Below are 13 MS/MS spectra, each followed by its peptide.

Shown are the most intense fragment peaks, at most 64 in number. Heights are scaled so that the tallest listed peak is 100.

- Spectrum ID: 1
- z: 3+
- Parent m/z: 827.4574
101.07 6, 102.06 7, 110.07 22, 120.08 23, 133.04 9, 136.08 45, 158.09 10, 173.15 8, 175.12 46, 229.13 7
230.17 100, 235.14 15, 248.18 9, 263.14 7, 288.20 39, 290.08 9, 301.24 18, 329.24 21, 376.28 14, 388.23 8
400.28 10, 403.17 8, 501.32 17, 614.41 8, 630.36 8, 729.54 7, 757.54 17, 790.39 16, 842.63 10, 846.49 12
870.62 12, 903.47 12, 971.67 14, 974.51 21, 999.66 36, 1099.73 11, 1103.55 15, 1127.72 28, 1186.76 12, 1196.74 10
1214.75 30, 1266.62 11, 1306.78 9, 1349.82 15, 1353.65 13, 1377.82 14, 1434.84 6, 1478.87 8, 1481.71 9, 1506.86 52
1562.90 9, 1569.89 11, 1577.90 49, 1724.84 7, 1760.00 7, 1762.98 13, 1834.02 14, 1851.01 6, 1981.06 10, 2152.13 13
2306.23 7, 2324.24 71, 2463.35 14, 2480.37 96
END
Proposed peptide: [+229.1629]-VAK[+229.1629]LEQSYEALC[+57.0215]ELAAAR (almost certain, 99%)
Mass error: -0.3 ppm | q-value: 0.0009 | Protein: Spectrin beta chain, non-erythrocytic 2 (SPTBN2, O15020) | Location: 616-633 | Taxon: Homo sapiens
Matched peaks:
101.07 → imm(Q)
102.06 → imm(E)
133.04 → imm(C(cam))
136.08 → imm(Y)
158.09 → y1-NH3
175.12 → y1
229.13 → y2-NH3
230.17 → cleaved tag
290.08 → C[+57.0215]E internal
301.24 → a1
329.24 → b1
388.23 → y4
400.28 → b2
403.17 → LC[+57.0215]E internal
501.32 → y5
630.36 → y6
729.54 → a3
757.54 → b3
790.39 → y7
842.63 → a4
870.62 → b4
903.47 → y8
971.67 → a5
974.51 → y9
999.66 → b5
1099.73 → a6
1103.55 → y10
1127.72 → b6
1186.76 → a7
1196.74 → b7-H2O
1214.75 → b7
1266.62 → y11
1349.82 → a8
1353.65 → y12
1377.82 → b8
1478.87 → a9
1481.71 → y13
1506.86 → b9
1577.90 → b10
1851.01 → b12
2152.13 → y17
2480.37 → precursor

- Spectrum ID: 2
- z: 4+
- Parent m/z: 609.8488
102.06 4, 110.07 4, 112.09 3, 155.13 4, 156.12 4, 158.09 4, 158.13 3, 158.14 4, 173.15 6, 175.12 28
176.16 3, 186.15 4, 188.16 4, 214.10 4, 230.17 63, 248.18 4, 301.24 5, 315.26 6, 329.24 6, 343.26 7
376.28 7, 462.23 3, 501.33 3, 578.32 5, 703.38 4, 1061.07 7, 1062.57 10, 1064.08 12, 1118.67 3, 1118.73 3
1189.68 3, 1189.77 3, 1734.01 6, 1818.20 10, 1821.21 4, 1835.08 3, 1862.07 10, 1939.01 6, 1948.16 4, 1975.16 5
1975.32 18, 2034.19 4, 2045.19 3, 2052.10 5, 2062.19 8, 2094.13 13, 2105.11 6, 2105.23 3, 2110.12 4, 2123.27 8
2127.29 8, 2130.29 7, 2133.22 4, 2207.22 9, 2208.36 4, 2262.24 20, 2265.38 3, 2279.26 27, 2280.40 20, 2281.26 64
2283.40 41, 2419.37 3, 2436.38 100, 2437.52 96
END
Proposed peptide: [+229.1629]-ISAMK[+229.1629]EEK[+229.1629]EQLSAER (almost certain, 99%)
Mass error: -0.1 ppm | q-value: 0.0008 | Protein: Structural maintenance of chromosomes protein 3 (SMC3, Q9UQE7) | Location: 281-295 | Taxon: Homo sapiens
Matched peaks:
102.06 → imm(E)
112.09 → imm(R-NH3)
158.09 → y1-NH3
175.12 → y1
230.17 → cleaved tag
315.26 → a1
343.26 → b1
462.23 → y4
501.33 → b3
703.38 → y6
1118.67 → b6
1189.68 → y8
1734.01 → b9
1862.07 → b10
1975.16 → b11
2034.19 → a12
2062.19 → b12
2094.13 → y14
2105.23 → a13
2133.22 → b13
2436.38 → precursor

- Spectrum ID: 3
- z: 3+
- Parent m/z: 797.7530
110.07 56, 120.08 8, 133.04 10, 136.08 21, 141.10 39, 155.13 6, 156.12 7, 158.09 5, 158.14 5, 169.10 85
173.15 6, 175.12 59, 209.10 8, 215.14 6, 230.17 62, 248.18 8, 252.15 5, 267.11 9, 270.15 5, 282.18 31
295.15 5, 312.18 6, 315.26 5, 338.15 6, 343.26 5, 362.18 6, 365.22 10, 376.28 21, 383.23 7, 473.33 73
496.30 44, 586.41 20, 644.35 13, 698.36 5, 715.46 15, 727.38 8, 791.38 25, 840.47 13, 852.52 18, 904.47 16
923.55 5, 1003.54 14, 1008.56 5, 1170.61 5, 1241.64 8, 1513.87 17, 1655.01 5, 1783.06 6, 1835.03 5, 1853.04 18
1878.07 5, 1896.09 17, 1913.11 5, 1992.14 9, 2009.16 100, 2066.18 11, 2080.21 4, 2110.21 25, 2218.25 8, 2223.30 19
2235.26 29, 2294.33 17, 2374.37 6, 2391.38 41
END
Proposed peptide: [+229.1629]-IEGDM[+15.9949]IVC[+57.0215]AAYAHELPK[+229.1629] (almost certain, 99%)
Mass error: -0.3 ppm | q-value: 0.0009 | Protein: Large ribosomal subunit protein uL18 (RPL5, P46777) | Location: 69-85 | Taxon: Homo sapiens
Matched peaks:
110.07 → imm(H)
133.04 → imm(C(cam))
136.08 → imm(Y)
230.17 → cleaved tag
315.26 → a1
338.15 → AHE internal
343.26 → b1
376.28 → y1
473.33 → y2
586.41 → y3
644.35 → b4
715.46 → y4
727.38 → b5-CH4SO
791.38 → b5
840.47 → b6-CH4SO
852.52 → y5
904.47 → b6
923.55 → y6
1003.54 → b7
1170.61 → b9-CH4SO
1241.64 → b10-CH4SO

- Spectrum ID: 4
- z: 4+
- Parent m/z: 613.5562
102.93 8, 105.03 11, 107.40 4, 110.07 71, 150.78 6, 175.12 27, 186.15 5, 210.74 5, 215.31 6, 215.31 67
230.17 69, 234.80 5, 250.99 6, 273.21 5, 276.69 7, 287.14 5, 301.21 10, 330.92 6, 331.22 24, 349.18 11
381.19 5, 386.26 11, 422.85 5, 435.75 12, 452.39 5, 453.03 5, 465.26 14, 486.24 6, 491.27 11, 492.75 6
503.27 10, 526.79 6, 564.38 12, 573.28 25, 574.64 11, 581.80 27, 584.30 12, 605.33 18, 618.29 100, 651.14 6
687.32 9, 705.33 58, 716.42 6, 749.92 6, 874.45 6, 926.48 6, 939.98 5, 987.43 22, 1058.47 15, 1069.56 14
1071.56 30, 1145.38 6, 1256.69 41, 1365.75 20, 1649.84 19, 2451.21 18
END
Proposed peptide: [+229.1629]-GSEDSPPK[+229.1629]HAGNNESHSSR (almost certain, 99%)
Mass error: +0.7 ppm | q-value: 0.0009 | Protein: Phosphatidylserine synthase 1 (PTDSS1, P48651) | Location: 438-456 | Taxon: Homo sapiens
Matched peaks:
110.07 → imm(H)
175.12 → y1
230.17 → cleaved tag
287.14 → y5++
349.18 → y3
465.26 → b9+++
486.24 → y4
503.27 → b3
573.28 → y5
618.29 → b4
687.32 → b5-H2O
705.33 → b5
939.98 → b14++
987.43 → y9
1058.47 → y10
1256.69 → b8
1649.84 → y13
2451.21 → precursor

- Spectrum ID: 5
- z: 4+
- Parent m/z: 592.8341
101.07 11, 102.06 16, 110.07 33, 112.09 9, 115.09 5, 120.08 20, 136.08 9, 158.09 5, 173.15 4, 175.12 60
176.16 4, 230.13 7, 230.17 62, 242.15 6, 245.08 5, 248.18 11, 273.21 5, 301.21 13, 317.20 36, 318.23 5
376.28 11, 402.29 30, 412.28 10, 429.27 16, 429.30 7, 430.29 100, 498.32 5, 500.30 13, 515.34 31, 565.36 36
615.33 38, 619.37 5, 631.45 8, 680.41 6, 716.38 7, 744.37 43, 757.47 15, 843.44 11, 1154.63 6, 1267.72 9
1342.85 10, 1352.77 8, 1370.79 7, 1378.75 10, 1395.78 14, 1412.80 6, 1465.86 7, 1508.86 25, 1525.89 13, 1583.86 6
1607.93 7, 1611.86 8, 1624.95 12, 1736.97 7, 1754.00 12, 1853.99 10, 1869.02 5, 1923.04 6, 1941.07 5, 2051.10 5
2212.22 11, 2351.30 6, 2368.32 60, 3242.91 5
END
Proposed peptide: [+229.1629]-AQADEVLQLREELEALRR (almost certain, 99%)
Mass error: -0.0 ppm | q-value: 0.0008 | Protein: Periplakin (PPL, O60437) | Location: 1005-1022 | Taxon: Homo sapiens
Matched peaks:
101.07 → imm(Q)
102.06 → imm(E)
112.09 → imm(R-NH3)
158.09 → y1-NH3
175.12 → y1
230.17 → cleaved tag
242.15 → LQ internal
245.08 → DE internal
273.21 → a1
301.21 → b1
429.27 → b2
498.32 → y4-NH3
500.30 → b3
515.34 → y4
615.33 → b4
716.38 → a5
744.37 → b5
757.47 → y6
843.44 → b6
1154.63 → y9-NH3
1267.72 → y10-NH3
1395.78 → y11-NH3
1412.80 → y11
1508.86 → y12-NH3
1525.89 → y12
1583.86 → a12
1607.93 → y13-NH3
1611.86 → b12
1624.95 → y13
1736.97 → y14-NH3
1754.00 → y14
1853.99 → b14
1869.02 → y15
1923.04 → y16-NH3
2051.10 → y17-NH3
2368.32 → precursor

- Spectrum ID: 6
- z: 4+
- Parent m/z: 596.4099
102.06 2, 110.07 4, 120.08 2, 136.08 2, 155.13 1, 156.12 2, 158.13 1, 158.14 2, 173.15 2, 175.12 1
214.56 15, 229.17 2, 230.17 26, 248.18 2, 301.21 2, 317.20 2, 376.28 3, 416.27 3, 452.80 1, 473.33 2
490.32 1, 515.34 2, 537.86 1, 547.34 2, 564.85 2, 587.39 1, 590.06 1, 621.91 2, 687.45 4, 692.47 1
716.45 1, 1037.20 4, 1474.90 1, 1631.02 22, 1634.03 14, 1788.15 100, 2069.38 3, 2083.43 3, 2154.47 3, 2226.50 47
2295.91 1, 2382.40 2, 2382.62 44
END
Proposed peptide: [+229.1629]-ALVK[+229.1629]PK[+229.1629]EVK[+229.1629]PK[+229.1629] (highly likely, 90%)
Mass error: -0.3 ppm | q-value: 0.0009 | Protein: Large ribosomal subunit protein eL29 (RPL29, P47914) | Location: 74-84 | Taxon: Homo sapiens
Matched peaks:
102.06 → imm(E)
230.17 → cleaved tag
301.21 → b1
376.28 → y1
473.33 → y2
2382.62 → precursor

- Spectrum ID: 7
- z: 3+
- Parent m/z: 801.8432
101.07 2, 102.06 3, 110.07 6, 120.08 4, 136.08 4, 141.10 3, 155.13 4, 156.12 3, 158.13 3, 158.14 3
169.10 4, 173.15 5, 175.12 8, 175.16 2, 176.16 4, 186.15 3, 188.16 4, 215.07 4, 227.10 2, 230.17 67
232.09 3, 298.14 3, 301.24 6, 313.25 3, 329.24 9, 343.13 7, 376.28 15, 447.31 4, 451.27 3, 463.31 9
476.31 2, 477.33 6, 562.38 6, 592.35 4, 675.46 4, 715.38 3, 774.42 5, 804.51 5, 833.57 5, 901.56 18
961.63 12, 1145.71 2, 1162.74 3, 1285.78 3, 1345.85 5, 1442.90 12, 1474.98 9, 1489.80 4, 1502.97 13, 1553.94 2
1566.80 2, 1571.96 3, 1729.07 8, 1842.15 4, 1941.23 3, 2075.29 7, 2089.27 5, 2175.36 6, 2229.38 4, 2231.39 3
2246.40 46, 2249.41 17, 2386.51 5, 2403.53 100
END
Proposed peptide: [+229.1629]-VFK[+229.1629]QPSK[+229.1629]PEIVSK[+229.1629] (almost certain, 99%)
Mass error: +0.2 ppm | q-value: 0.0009 | Protein: CD166 antigen (ALCAM, Q13740) | Location: 130-142 | Taxon: Homo sapiens
Matched peaks:
101.07 → imm(Q)
102.06 → imm(E)
120.08 → imm(F)
230.17 → cleaved tag
301.24 → a1
329.24 → b1
376.28 → y1
463.31 → y2
476.31 → b2
562.38 → y3
675.46 → y4
804.51 → y5
833.57 → b3
901.56 → y6
961.63 → b4
1145.71 → b6
1345.85 → y8
1442.90 → y9
1474.98 → a7
1502.97 → b7
1553.94 → y10-NH3
1729.07 → b9
1842.15 → b10
1941.23 → b11
2075.29 → y12
2403.53 → precursor

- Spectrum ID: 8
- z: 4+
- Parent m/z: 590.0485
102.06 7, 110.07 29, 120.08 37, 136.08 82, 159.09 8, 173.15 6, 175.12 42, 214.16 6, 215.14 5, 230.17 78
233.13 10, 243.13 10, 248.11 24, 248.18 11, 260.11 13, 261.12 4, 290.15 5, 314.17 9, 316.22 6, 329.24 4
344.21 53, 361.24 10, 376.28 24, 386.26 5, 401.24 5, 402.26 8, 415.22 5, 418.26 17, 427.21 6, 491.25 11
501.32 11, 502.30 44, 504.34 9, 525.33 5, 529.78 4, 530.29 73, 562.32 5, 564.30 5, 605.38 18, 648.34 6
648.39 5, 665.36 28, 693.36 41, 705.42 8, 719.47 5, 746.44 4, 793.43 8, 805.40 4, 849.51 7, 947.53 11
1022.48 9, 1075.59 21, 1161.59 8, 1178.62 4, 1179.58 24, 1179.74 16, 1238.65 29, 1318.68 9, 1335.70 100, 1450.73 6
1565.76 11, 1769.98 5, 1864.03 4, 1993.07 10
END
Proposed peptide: [+229.1629]-NWYVDDPYQK[+229.1629]YHDR (almost certain, 99%)
Mass error: +0.3 ppm | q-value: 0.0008 | Protein: Large ribosomal subunit protein bL35m (MRPL35, Q9NZE8) | Location: 170-183 | Taxon: Homo sapiens
Matched peaks:
110.07 → imm(H)
136.08 → imm(Y)
159.09 → imm(W)
175.12 → y1
230.17 → cleaved tag
233.13 → PY-CO internal
261.12 → PY internal
290.15 → y2
316.22 → a1
344.21 → b1
427.21 → y3
502.30 → a2
529.78 → y6-NH3++
530.29 → b2
665.36 → a3
693.36 → b3
746.44 → PYQK[+229.1629] internal
947.53 → y5
1022.48 → b6
1075.59 → y6
1238.65 → y7
1318.68 → y8-NH3
1335.70 → y8
1450.73 → y9
1565.76 → y10

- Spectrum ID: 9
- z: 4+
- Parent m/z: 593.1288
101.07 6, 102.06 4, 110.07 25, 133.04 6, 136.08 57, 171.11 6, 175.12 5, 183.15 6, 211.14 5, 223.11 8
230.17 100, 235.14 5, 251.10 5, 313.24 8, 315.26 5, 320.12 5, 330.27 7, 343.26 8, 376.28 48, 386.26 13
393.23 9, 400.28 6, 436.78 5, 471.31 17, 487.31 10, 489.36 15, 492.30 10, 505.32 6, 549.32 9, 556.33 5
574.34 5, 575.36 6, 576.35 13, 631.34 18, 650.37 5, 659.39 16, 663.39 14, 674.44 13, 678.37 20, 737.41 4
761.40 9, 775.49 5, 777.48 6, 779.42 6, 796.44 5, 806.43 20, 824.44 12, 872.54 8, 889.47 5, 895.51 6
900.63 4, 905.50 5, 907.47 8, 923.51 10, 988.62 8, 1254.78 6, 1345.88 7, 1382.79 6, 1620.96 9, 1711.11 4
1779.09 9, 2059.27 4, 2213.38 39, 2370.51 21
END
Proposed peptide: [+229.1629]-ILK[+229.1629]SPQEVK[+229.1629]PGEK[+229.1629] (almost certain, 99%)
Mass error: -0.2 ppm | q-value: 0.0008 | Protein: Disintegrin and metalloproteinase domain-containing protein 17 (ADAM17, P78536) | Location: 284-296 | Taxon: Homo sapiens
Matched peaks:
101.07 → imm(Q)
102.06 → imm(E)
230.17 → cleaved tag
315.26 → a1
343.26 → b1
376.28 → y1
487.31 → y2-H2O
505.32 → y2
659.39 → y4
900.63 → b4
988.62 → b12-H2O++
1254.78 → b7
1711.11 → b9

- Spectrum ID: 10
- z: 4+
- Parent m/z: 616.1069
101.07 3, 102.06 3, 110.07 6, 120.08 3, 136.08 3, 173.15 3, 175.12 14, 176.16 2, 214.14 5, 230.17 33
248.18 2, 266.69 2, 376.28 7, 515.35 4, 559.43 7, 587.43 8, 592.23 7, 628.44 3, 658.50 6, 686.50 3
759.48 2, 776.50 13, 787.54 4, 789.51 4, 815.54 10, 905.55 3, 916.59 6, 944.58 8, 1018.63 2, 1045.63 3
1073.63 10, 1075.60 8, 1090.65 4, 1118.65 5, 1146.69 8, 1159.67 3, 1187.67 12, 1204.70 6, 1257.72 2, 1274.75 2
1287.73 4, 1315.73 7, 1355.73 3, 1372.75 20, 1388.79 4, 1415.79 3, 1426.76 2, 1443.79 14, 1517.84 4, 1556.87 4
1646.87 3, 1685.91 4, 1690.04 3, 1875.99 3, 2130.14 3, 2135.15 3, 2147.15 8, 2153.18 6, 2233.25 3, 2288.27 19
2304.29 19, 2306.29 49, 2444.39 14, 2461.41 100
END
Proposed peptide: [+229.1629]-K[+229.1629]VEEENQGALEMIK[+229.1629]R (almost certain, 99%)
Mass error: +0.2 ppm | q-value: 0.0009 | Protein: Cytospin-B (SPECC1, Q5M775) | Location: 497-511 | Taxon: Homo sapiens
Matched peaks:
101.07 → imm(Q)
102.06 → imm(E)
175.12 → y1
230.17 → cleaved tag
266.69 → y2++
515.35 → y2-NH3
559.43 → a1
587.43 → b1
628.44 → y3-NH3
658.50 → a2
686.50 → b2
759.48 → y4-NH3
776.50 → y4
787.54 → a3
815.54 → b3
905.55 → y5
916.59 → a4
944.58 → b4
1018.63 → y6
1045.63 → a5
1073.63 → b5
1146.69 → y8
1159.67 → a6
1187.67 → b6
1257.72 → y9-NH3
1274.75 → y9
1287.73 → a7
1315.73 → b7
1355.73 → b8-NH3
1372.75 → b8
1388.79 → y10
1415.79 → a9
1426.76 → b9-NH3
1443.79 → b9
1517.84 → y11
1556.87 → b10
1646.87 → y12
1685.91 → b11
2461.41 → precursor

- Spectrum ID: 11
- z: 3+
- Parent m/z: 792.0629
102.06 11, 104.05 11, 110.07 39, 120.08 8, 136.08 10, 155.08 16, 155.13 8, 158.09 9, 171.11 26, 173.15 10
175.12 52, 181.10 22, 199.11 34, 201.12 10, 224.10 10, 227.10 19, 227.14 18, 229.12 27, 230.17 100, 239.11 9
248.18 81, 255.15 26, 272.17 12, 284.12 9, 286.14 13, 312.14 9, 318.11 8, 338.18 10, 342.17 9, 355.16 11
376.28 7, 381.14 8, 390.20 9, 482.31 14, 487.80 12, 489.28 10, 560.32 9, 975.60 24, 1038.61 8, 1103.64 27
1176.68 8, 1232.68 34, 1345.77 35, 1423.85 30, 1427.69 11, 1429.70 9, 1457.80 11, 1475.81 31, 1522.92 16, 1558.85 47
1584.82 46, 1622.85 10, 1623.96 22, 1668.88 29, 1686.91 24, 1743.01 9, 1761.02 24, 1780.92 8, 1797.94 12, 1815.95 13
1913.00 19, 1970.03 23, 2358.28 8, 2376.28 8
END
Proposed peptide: [+42.0106]-ALDGPEQM[+15.9949]ELEEGK[+229.1629]AGSGLR (highly likely, 90%)
Mass error: -0.7 ppm | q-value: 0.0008 | Protein: 26S proteasome regulatory subunit 8 (PSMC5, P62195) | Location: 2-21 | Taxon: Homo sapiens
Matched peaks:
102.06 → imm(E)
104.05 → imm(M)
158.09 → y1-NH3
175.12 → y1
227.14 → b2
230.17 → cleaved tag
342.17 → b3
487.80 → y8++
489.28 → y5
560.32 → y6
1103.64 → y9
1232.68 → y10
1345.77 → y11

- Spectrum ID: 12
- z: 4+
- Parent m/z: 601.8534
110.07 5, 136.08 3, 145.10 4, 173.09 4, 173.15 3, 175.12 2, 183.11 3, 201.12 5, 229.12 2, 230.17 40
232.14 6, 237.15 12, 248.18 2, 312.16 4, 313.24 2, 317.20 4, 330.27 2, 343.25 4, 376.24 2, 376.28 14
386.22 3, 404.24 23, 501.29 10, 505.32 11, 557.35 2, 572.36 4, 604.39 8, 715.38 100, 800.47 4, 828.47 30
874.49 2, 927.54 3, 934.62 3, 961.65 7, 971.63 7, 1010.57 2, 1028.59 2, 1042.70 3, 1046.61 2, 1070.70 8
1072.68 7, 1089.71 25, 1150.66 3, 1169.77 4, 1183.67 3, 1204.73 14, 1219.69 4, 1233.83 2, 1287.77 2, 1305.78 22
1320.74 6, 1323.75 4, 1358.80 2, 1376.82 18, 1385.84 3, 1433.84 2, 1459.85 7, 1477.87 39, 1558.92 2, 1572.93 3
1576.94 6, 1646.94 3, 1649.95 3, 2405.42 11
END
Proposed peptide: [+229.1629]-SSPVDLVTATDQK[+229.1629]VEK[+229.1629] (almost certain, 99%)
Mass error: +0.6 ppm | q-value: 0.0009 | Protein: Inositol monophosphatase 1 (IMPA1, P29218) | Location: 37-52 | Taxon: Homo sapiens
Matched peaks:
145.10 → TA-CO internal
173.09 → TA internal
183.11 → VT-H2O internal
201.12 → VT internal
229.12 → DL internal
230.17 → cleaved tag
312.16 → PVD internal
317.20 → b1
376.24 → a2
376.28 → y1
386.22 → b2-H2O
404.24 → b2
501.29 → b3
505.32 → y2
604.39 → y3
715.38 → b5
800.47 → a6
828.47 → b6
927.54 → b7
961.65 → y4
1010.57 → b8-H2O
1028.59 → b8
1072.68 → y5-NH3
1089.71 → y5
1204.73 → y6
1287.77 → y7-H2O
1305.78 → y7
1358.80 → y8-H2O
1376.82 → y8
1459.85 → y9-H2O
1477.87 → y9
1558.92 → y10-H2O
1576.94 → y10

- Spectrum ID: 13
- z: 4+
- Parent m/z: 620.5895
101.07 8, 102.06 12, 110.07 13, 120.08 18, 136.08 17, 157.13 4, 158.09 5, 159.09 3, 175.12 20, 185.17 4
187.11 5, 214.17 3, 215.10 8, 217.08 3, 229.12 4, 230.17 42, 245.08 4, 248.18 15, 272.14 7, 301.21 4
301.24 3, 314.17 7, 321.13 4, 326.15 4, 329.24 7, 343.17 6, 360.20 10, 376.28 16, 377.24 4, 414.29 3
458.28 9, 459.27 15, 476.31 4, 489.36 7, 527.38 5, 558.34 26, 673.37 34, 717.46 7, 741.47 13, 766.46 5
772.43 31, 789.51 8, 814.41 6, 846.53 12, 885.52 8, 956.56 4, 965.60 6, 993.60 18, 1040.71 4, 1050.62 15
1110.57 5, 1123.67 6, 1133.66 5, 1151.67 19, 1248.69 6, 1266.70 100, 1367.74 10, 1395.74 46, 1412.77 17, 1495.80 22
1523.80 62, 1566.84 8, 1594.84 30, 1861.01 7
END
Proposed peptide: [+229.1629]-AMK[+229.1629]GFGTDEQAIVDVVANR (almost certain, 99%)
Mass error: -0.7 ppm | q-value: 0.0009 | Protein: Annexin A7 (ANXA7, P20073) | Location: 197-215 | Taxon: Homo sapiens
Matched peaks:
101.07 → imm(Q)
102.06 → imm(E)
120.08 → imm(F)
158.09 → y1-NH3
175.12 → y1
187.11 → VD-CO internal
215.10 → VD internal
217.08 → TD internal
230.17 → cleaved tag
245.08 → DE internal
272.14 → y2-NH3
301.21 → b1
314.17 → VDV internal
343.17 → y3-NH3
360.20 → y3
459.27 → y4
558.34 → y5
673.37 → y6
772.43 → y7
789.51 → b3
846.53 → b4
885.52 → y8
956.56 → y9
965.60 → a5
993.60 → b5
1050.62 → b6
1123.67 → a7
1133.66 → b7-H2O
1151.67 → b7
1248.69 → b8-H2O
1266.70 → b8
1367.74 → a9
1395.74 → b9
1495.80 → a10
1523.80 → b10
1566.84 → a11
1594.84 → b11

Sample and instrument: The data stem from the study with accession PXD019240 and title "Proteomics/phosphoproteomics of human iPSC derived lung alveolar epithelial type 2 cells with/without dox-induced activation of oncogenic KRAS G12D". Sample from Homo sapiens. Protein digestion was performed with trypsin. MS used: Q Exactive HF-X. Peaks come from MaxQuant's processed lists, in which most multiply charged fragments are given as 1+.